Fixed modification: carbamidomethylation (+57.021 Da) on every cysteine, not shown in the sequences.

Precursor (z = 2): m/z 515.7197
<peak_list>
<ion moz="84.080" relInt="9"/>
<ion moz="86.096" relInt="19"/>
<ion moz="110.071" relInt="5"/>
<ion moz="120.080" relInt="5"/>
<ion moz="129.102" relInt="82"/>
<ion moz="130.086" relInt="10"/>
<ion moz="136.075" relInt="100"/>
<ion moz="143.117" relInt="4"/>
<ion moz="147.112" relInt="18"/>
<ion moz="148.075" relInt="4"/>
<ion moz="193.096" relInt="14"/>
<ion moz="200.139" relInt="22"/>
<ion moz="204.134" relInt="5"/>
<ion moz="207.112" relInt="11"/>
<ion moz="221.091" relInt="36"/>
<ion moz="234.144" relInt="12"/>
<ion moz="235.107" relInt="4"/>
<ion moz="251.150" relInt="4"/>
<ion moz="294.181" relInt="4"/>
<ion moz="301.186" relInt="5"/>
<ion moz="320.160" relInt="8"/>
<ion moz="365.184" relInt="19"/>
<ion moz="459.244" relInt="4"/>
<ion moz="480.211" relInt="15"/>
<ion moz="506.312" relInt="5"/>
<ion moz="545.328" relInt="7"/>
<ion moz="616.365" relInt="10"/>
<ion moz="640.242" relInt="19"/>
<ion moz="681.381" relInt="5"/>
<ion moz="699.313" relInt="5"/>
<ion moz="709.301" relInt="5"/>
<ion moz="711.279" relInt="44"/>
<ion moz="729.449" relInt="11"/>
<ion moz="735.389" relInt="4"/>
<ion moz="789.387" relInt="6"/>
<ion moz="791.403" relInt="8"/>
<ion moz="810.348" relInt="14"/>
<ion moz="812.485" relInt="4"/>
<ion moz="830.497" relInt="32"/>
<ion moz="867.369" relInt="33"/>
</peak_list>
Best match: YGVACN[Deamidated]MSK
Assignment confidence: firm
PTMs: deamidation on N6 | Molecular formula: C42H67N11O15S2 | Calculated monoisotopic mass: 1029.4260 Da | Error: -1.1 ppm | Matched intensity: 69% | Observed mass: 1029.425 Da
Fragment ions:
- imm K-NH3, 84.080
- y1-H2O, 129.102
- y1-NH3, 130.086
- imm Y, 136.075
- y1, 147.112
- a2, 193.096
- b2, 221.091
- y2, 234.144
- b3, 320.160
- y3, 365.184
- y4, 480.211
- y5, 640.242
- y6, 711.279
- y7, 810.348
- y8, 867.369

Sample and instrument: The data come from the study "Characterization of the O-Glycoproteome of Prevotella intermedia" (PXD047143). The sample was sourced from Prevotella intermedia ATCC 25611 = DSM 20706. The sample: strain: ATCC 25611. Digestion: trypsin. Data were collected on Orbitrap Fusion Lumos.